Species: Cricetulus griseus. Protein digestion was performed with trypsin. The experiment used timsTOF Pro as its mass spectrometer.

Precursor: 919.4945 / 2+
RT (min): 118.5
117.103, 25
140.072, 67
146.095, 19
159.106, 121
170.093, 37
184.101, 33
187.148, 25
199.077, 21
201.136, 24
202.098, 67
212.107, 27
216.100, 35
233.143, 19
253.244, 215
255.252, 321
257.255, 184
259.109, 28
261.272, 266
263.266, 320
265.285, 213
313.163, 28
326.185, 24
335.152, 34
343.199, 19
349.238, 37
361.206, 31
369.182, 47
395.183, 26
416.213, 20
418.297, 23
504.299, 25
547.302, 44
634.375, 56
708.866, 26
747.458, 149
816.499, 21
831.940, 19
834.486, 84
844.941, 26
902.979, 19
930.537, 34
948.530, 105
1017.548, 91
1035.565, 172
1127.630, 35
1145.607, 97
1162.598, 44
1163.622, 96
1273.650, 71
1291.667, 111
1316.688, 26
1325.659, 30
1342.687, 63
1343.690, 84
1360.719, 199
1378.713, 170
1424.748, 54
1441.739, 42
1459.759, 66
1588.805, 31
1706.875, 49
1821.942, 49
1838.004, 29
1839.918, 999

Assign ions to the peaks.
y3-H2O = 343.199, y3 = 361.206, int(SVQT) = 416.213, b1 = 418.297, y5 = 547.302, b3 = 634.375, b4 = 747.458, b5 = 834.486, b6-H2O = 930.537, b6 = 948.530, b7-H2O = 1017.548, b7 = 1035.565, b8-H2O = 1145.607, b8 = 1163.622, b9-H2O = 1273.650, b9 = 1291.667, b10-H2O = 1360.719, b10 = 1378.713, b11-H2O = 1459.759, b12-NH3 = 1588.805, b13 = 1706.875

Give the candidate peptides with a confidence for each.
(tmtpro)-LSELSNSQQSVQTL (99%)